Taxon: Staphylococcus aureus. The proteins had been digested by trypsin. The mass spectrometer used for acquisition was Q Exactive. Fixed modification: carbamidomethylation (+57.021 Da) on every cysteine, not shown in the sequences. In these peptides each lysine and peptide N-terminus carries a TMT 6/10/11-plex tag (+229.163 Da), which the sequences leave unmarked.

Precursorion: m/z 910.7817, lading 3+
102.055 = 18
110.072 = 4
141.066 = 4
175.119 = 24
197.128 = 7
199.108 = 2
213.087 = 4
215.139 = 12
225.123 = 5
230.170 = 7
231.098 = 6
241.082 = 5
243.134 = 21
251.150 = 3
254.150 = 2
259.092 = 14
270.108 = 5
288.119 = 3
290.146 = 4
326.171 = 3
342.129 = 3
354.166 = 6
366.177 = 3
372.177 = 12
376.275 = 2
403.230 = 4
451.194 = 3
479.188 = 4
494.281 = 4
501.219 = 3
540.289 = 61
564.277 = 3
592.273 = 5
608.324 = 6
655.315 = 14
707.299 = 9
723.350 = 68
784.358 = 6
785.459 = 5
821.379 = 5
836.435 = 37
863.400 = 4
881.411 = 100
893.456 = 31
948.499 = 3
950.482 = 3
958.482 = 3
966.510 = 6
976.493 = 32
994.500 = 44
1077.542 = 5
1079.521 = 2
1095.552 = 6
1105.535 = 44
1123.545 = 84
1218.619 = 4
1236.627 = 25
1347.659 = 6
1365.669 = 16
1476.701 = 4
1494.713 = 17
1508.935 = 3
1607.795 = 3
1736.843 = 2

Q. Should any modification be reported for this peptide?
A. None to report.

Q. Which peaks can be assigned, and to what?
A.
- y1, 175.119
- y2, 290.146
- y3, 403.230
- y4, 540.289
- y5, 655.315
- y6, 784.358
- y7, 881.411
- b2, 494.281
- b3, 608.324
- b4, 723.350
- b5, 836.435
- b6, 893.456
- b7, 994.500
- b8, 1123.545
- b9, 1236.627
- b10, 1365.669
- b11, 1494.713
- b12, 1607.795
- b13, 1736.843
- y7-H2O, 863.400
- b7-H2O, 976.493
- b8-H2O, 1105.535
- b9-H2O, 1218.619
- b10-H2O, 1347.659
- b11-H2O, 1476.701
- a7, 966.510
- a8, 1095.552
- internal TE-H2O, 213.087
- internal EI-CO, 215.139
- internal EI-H2O, 225.123
- internal TE, 231.098
- internal EE-H2O, 241.082
- internal EI, 243.134
- internal HL, 251.150
- internal EE, 259.092
- internal GTE-H2O, 270.108
- internal GTE, 288.119
- internal PED, 342.129
- internal EIE-H2O, 354.166
- internal DHL, 366.177
- internal EIE, 372.177
- internal PEDH, 479.188
- internal EIEE, 501.219
- internal PEDHL, 592.273
- internal PEDHLD, 707.299
- Imm-E, 102.055
- Imm-H, 110.072
- cleaved tag, 230.170

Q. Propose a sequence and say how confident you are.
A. YTNDLGTEIEEIEIPEDHLDR (0.99)

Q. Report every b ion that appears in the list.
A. b2, b3, b4, b5, b6, b7, b8, b9, b10, b11, b12 and b13.

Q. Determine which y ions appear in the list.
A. y1, y2, y3, y4, y5, y6 and y7.